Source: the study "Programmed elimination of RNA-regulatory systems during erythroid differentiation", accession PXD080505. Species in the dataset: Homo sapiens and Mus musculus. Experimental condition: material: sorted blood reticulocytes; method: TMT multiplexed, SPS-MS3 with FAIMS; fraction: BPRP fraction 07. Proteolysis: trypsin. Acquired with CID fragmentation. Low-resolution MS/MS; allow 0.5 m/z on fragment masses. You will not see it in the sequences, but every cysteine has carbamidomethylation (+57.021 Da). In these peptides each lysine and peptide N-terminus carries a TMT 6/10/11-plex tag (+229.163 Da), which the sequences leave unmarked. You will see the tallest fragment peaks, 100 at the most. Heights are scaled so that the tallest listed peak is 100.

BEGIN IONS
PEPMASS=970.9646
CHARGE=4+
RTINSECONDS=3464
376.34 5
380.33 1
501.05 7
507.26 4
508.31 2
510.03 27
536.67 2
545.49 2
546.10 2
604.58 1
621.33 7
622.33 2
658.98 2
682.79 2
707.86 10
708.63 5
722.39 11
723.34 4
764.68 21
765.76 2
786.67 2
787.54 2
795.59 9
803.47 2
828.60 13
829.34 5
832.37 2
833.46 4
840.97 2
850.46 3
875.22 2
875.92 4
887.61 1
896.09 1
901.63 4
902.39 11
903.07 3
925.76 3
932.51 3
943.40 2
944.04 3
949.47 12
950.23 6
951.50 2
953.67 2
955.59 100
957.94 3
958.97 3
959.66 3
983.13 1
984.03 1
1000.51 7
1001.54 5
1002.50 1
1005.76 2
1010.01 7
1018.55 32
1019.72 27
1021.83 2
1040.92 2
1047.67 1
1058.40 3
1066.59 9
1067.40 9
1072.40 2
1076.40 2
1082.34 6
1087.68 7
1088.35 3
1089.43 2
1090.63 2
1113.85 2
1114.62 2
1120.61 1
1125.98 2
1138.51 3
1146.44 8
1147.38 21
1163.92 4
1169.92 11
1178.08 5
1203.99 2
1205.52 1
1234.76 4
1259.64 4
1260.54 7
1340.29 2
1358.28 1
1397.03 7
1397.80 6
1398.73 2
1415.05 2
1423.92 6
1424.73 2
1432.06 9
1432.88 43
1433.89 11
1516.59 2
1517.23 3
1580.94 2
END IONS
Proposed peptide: AEEEDLRNEVLQFNTNCPECNAPAQTNMK
Probability correct: 99%
Modifications: only the fixed ones; Elemental formula: C155[13C]8H260N44[15N]2O57S3; Calculated mass: 3879.8232 Da; Intensity explained: 31%; Cleavages seen: 14 of 28; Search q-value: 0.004; Protein: Zinc finger protein ZPR1 (Zpr1, Q62384); Residues: 243-271; Taxon: Mus musculus; Stretches of unproven order: A1-V10, N14-T15, P18-E19, C20-A22, P23-A24
Explained peaks: y1 +K at 376.34, y2 +M at 507.26, y3 +N at 621.33, y4 +T at 722.39, y5 +Q at 850.46, y7 +PA at 1018.55, y7++ at 510.03, y12++ at 795.59, y14++ +NC at 932.51, b10++ at 707.86, b11++ +L at 764.68, b12++ +Q at 828.60, b13++ +F at 902.39, b16++ +NTN at 1066.59, b17++ +C at 1146.44, b19++ +PE at 1259.64, b22++ +CNA at 1432.06, y5-H2O at 832.37, y5-NH3 at 833.46, y3 iso1 at 622.33, y4 iso1 at 723.34